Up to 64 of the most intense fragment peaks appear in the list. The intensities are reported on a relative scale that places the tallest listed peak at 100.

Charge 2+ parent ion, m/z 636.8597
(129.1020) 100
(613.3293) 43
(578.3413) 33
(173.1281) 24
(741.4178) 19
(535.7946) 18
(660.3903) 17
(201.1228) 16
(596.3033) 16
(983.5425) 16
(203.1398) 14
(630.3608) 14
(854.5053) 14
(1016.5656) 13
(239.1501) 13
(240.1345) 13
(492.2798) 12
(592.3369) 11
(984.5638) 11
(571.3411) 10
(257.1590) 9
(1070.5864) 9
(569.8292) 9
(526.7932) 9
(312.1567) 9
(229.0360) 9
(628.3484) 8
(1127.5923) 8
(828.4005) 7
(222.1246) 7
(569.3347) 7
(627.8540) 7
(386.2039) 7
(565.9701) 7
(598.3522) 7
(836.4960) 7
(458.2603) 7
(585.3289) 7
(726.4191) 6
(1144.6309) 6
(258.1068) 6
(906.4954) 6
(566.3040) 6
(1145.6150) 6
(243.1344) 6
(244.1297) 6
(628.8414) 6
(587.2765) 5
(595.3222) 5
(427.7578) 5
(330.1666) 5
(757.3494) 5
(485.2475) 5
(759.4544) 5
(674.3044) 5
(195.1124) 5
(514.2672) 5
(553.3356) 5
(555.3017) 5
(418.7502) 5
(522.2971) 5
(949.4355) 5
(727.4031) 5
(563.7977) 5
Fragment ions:
203.14 → y2 +LA
660.39 → y6
759.45 → y7 +V
1016.57 → y9 +EQ
1144.63 → y10 +Q
257.16 → b2 +KQ
386.20 → b3 +E
514.27 → b4 +Q
613.33 → b5 +V
741.42 → b6 +K
854.51 → b7 +I
427.76 → b7²⁺
983.54 → b8 +E
492.28 → b8²⁺
1070.59 → b9 +S
535.79 → b9²⁺
592.34 → b10²⁺ +L
1127.59 → y10-NH3
563.80 → y10-H2O²⁺
239.15 → b2-H2O
240.13 → b2-NH3
595.32 → b5-H2O
596.30 → b5-NH3
836.50 → b7-H2O
418.75 → b7-H2O²⁺
526.79 → b9-H2O²⁺
627.85 → prec-H2O²⁺
628.35 → prec-NH3²⁺
173.13 → int. SL-CO
201.12 → int. SL
243.13 → int. IE
258.11 → int. QE
312.16 → int. IES-H2O
330.17 → int. IES
458.26 → int. KIES
Peptide call: KQEQVKIESLA
Assignment confidence: confident
Competing matches: -
Modified residues: none; Calculated monoisotopic mass: 1271.7085 Da; Precursor error: -2.9 ppm; Intensity explained: 56%; Order not fixed by the main ion series: none

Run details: Organism of origin: Homo sapiens. Experimental condition: material: frontal cortex; clinical group: Alzheimer's disease. The protease here was Lys-N. Fragmentation by HCD; spectra measured on Orbitrap Eclipse.